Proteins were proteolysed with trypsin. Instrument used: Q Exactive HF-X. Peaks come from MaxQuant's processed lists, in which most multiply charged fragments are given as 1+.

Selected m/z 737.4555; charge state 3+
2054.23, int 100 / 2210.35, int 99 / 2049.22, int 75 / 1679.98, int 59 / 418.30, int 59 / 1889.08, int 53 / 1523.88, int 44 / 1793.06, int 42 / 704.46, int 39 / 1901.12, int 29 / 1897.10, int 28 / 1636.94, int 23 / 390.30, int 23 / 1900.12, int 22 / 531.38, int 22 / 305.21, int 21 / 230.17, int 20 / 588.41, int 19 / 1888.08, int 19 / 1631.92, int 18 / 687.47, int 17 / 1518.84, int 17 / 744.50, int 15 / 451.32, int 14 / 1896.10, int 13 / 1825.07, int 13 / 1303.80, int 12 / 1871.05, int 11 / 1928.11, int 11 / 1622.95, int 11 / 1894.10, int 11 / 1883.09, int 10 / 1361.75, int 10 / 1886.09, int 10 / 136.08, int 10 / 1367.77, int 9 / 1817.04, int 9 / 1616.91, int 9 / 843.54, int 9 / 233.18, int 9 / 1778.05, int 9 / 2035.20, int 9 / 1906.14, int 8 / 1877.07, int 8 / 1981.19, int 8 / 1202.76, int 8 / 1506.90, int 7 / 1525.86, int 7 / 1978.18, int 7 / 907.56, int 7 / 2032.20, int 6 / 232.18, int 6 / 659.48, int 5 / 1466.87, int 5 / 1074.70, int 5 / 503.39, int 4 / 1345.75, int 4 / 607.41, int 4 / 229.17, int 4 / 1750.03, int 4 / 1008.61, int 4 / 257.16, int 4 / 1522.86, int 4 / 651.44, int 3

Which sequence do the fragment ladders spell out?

The precursor m/z of 737.4555 at charge 3+ translates to a neutral mass of 2209.345 Da.

Beginning at water plus a proton (19.018), read the y ions from the C-terminus:
y1 451.32: +432.30 = K(+304.21)
y ion 607.41: +156.09 = possibly R, or G + V
y ion 704.46: +97.05 = P
y ion 1074.70: +370.24 = a gap of unknown composition
y ion 1202.76: +128.06 = Q
y ion 1303.80: +101.04 = T
y ion 1466.87: +163.07 = Y
y ion 1523.88: +57.01 = G
y ion 1622.95: +99.07 = V
y ion 1679.98: +57.03 = G
y ion 1793.06: +113.08 = L/I
Delta mass, final y ion to intact peptide (MH+): 417.29 = L/I with the terminal +304.21

For the b series, read from the N-terminus and start from a proton (1.007):
b1 418.30: +417.29 = L/I with the terminal +304.21
b2 531.38: +113.08 = L/I
b3 588.41: +57.03 = G
b4 687.47: +99.06 = V
b5 744.50: +57.03 = G
b6 907.56: +163.06 = Y
b7 1008.61: +101.05 = T
b ion 1506.90: +498.29 = a gap of unknown composition

So far the sequence reads (+304.21)-LLGVGYTQ[370.24]P[156.09]K(+304.21), with masses in place of the unread parts. Mass does not tell L from I, so L stands for either.

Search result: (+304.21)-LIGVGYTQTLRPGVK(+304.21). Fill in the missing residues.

TLR weighs 370.233, for the gap of 370.24.
GV weighs 156.090, for the gap of 156.09.
Whole peptide: calculated 2209.344 Da, measured 2209.345.

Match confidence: high
Assignments:
Imm-Y: 136.08
tag ion: 305.21
a_1+: 390.30
b_1+: 418.30
y_1+: 451.32
a_2+: 503.39
b_2+: 531.38
b_3+: 588.41
y_3+: 607.41
a_4+: 659.48
b_4+: 687.47
y_4+: 704.46
b_5+: 744.50
y_5-NH3+: 843.54
b_6+: 907.56
b_7+: 1008.61
y_7+: 1074.70
y_8+: 1202.76
y_9+: 1303.80
y_10+: 1466.87
b_11+: 1506.90
y_11+: 1523.88
y_12+: 1622.95
y_13+: 1679.98
y_14+: 1793.06
prec+: 2210.35